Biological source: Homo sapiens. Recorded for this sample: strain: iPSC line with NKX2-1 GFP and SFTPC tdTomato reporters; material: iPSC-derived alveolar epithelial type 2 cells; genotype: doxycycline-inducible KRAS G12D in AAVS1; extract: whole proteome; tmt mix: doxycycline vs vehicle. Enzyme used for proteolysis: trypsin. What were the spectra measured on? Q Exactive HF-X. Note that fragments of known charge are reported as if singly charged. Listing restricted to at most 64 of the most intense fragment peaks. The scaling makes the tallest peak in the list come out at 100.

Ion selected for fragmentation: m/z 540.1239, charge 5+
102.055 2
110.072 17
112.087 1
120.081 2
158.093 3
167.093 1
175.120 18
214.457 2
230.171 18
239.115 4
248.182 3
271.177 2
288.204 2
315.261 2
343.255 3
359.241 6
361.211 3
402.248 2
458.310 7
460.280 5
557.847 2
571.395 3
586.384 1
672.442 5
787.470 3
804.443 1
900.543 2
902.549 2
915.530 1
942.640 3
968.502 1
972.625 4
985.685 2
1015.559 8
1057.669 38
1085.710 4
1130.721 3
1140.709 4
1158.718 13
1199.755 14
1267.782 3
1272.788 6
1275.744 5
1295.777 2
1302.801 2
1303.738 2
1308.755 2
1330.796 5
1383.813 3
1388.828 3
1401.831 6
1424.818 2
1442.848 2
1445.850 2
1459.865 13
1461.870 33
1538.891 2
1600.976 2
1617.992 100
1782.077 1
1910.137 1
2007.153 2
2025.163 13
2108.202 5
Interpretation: (+229.16)-LLEK(+229.16)DTHEK(+229.16)QDTLVALR
Confidence in the match: 99%
Modifications: a TMT 6/10/11-plex tag on the N-terminus, a TMT 6/10/11-plex tag on K4 and a TMT 6/10/11-plex tag on K9 | Chemical formula: C111[13C]12H209N28[15N]3O35 | Matched intensity: 46% | Cleavages seen: 14 of 16 | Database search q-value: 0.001 | From protein: RUN and FYVE domain-containing protein 1 (RUFY1, Q96T51) | Position in protein: 437-453 | Species: Homo sapiens | Residues whose order the peaks leave open: L2-K4
Peak labels:
175.120	y1
288.204	y2
359.241	y3
458.310	y4
571.395	y5
672.442	y6
787.470	y7
915.530	y8
1272.788	y9
1401.831	y10
1538.891	y11
343.255	b1
942.640	b4
1057.669	b5
1158.718	b6
1295.777	b7
1424.818	b8
1782.077	b9
1910.137	b10
2025.163	b11
158.093	y1-NH3
271.177	y2-NH3
1383.813	y10-H2O
1140.709	b6-H2O
2007.153	b11-H2O
2108.202	b12-H2O
315.261	a1
1130.721	a6
1267.782	a7
102.055	imm(E)
110.072	imm(H)
112.087	imm(R-NH3)
230.171	tag ion